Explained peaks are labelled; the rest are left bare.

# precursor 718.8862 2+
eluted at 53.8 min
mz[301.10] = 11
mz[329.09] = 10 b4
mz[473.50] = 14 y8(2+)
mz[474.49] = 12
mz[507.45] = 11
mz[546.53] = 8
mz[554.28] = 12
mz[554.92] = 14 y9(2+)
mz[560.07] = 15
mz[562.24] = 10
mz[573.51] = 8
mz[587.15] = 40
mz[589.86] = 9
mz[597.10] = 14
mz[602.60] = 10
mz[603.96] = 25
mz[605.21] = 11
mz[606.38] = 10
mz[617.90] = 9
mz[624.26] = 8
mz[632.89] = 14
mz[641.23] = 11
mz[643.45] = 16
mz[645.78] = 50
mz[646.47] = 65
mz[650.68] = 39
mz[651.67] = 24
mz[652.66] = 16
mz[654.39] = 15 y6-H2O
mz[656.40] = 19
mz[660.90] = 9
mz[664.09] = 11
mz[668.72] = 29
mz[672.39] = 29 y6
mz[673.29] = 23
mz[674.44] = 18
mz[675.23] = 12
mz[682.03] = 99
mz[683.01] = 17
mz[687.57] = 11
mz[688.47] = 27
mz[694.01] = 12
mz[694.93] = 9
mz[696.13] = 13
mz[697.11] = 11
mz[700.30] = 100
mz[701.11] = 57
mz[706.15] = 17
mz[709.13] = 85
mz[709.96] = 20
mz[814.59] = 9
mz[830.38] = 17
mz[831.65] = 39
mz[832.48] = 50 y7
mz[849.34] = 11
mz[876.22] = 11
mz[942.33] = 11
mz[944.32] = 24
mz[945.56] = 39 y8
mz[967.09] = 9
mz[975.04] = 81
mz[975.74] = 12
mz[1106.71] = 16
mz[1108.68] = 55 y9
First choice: TGAVYLC(cam)PLTAHK(+6), secure
Molecular formula: C58[13C]6H103N17O18S
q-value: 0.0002
Observed mass: 1435.758 Da

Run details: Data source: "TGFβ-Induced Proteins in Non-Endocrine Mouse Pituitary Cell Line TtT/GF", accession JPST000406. The sample under study is from Mus musculus. Sample details: strain: TtT/GF; material: cultured cells; silac mix: vehicle (light) and SB431542 TGFβ receptor I inhibitor (heavy); fraction: fraction 21. The sample was digested using trypsin. What were the spectra measured on? LTQ Orbitrap. Fragment m/z values are accurate only to about 0.5.